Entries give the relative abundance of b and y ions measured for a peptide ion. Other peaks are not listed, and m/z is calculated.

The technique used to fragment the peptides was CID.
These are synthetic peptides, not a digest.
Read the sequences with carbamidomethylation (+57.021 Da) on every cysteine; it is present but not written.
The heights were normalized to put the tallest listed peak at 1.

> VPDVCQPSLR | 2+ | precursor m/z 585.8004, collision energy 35
1071.525 | 0.020 <y9>; 996.482 | 0.020 <b9>; 974.472 | 0.140 <y8>; 859.445 | 0.080 <y7>; 760.377 | 0.240 <y6>
699.313 | 0.060 <b6>; 600.346 | 0.100 <y5>; 571.254 | 0.030 <b5>; 536.266 | 1.000 <y9 2+>; 472.288 | 0.230 <y4>
411.224 | 0.070 <b4>; 380.692 | 0.030 <y6 2+>; 375.235 | 0.020 <y3>; 312.155 | 0.120 <b3>; 197.128 | 0.020 <b2>
175.119 | 0.020 <y1>

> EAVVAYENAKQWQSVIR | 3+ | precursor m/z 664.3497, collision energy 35
916.500 | 0.020 <y7>; 895.981 | 0.160 <y15 2+>; 846.447 | 0.400 <y14 2+>; 796.913 | 1.000 <y13 2+>; 788.441 | 0.060 <y6>
762.367 | 0.130 <b7>; 761.394 | 0.640 <y12 2+>; 759.373 | 0.020 <b13 2+>; 695.344 | 0.020 <b12 2+>; 679.862 | 0.320 <y11 2+>
633.324 | 0.030 <b6>; 615.341 | 0.160 <y10 2+>; 602.362 | 0.100 <y5>; 558.320 | 0.020 <y9 2+>; 522.801 | 0.030 <y8 2+>
474.303 | 0.110 <y4>; 470.261 | 0.020 <b5>; 458.754 | 0.030 <y7 2+>; 399.224 | 0.010 <b4>; 394.724 | 0.010 <y6 2+>
387.271 | 0.030 <y3>; 300.155 | 0.020 <b3>; 288.203 | 0.020 <y2>

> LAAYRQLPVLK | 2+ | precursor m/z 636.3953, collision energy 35
1125.678 | 0.700 <b10>; 1087.662 | 0.060 <y9>; 1016.625 | 0.040 <y8>; 1012.594 | 1.000 <b9>; 913.525 | 0.040 <b8>
853.562 | 0.040 <y7>; 816.473 | 0.850 <b7>; 703.389 | 0.100 <b6>; 697.461 | 0.040 <y6>; 579.853 | 0.180 <y10 2+>
575.330 | 0.070 <b5>; 569.402 | 0.040 <y5>; 563.343 | 0.050 <b10 2+>; 544.335 | 0.210 <y9 2+>; 508.816 | 0.050 <y8 2+>
506.801 | 0.170 <b9 2+>; 457.266 | 0.320 <b8 2+>; 456.318 | 0.540 <y4>; 408.740 | 0.040 <b7 2+>; 359.265 | 0.030 <y3>
260.197 | 0.250 <y2>; 256.166 | 0.020 <b3>; 185.128 | 0.010 <b2>